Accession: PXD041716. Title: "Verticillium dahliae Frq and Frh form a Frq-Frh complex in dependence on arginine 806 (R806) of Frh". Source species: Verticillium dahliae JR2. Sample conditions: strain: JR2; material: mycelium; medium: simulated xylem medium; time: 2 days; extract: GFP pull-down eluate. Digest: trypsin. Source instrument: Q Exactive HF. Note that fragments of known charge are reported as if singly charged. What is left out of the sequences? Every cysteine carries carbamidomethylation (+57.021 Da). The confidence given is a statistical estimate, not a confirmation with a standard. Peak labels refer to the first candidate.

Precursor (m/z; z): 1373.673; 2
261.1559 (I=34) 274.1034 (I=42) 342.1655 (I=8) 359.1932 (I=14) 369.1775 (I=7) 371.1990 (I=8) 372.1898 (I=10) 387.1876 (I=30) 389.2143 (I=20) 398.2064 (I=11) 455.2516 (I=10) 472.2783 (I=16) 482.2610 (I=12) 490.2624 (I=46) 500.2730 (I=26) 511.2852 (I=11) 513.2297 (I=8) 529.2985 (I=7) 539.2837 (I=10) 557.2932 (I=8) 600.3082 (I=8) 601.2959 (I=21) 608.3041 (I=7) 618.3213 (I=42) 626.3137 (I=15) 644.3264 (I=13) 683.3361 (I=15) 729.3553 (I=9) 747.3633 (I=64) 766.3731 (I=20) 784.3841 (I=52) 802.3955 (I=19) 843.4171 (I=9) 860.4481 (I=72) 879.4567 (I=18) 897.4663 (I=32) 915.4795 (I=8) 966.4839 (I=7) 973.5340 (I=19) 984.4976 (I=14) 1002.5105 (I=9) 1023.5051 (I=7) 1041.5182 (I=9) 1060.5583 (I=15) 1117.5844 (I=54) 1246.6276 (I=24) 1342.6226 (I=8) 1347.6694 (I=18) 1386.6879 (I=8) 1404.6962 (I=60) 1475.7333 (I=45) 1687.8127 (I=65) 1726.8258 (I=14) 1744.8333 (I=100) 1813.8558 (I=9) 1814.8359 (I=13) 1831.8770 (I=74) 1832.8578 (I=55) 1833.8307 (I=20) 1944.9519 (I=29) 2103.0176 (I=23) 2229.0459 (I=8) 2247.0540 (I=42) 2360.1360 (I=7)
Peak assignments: 261.16 (y3) | 274.10 (b3) | 359.19 (a4) | 369.18 (b4-H2O) | 372.19 (y4-NH3) | 387.19 (b4) | 389.21 (y4) | 472.28 (a5) | 482.26 (b5-H2O) | 490.26 (y5) | 500.27 (b5) | 529.30 (a6) | 539.28 (b6-H2O) | 557.29 (b6) | 600.31 (y6-H2O) | 601.30 (y6-NH3) | 618.32 (y6) | 626.31 (b7-H2O) | 644.33 (b7) | 683.34 (b8-H2O) | 729.36 (y7-H2O) | 747.36 (y7) | 784.38 (b9-H2O) | 802.40 (b9) | 843.42 (y8-NH3) | 860.45 (y8) | 897.47 (b10-H2O) | 915.48 (b10) | 973.53 (y9) | 984.50 (b11-H2O) | 1002.51 (b11) | 1023.51 (y21++) | 1041.52 (b12-H2O) | 1060.56 (y10) | 1117.58 (y11) | 1246.63 (y12) | 1347.67 (y13) | 1386.69 (y14-H2O) | 1404.70 (y14) | 1475.73 (y15) | 1687.81 (y17) | 1726.83 (y18-H2O) | 1744.83 (y18) | 1813.86 (y19-H2O) | 1814.84 (y19-NH3) | 1831.88 (y19) | 1944.95 (y20) | 2103.02 (y22) | 2229.05 (y24-H2O)
Call: TGDLLGSGTISGPDAGTEGSILEQTQGGK 99%
Theoretical neutral mass: 2745.3305 Da; Share of listed intensity explained: 84%; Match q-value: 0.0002; Stretches of unproven order: T1-D3, P13-D14, G27-K29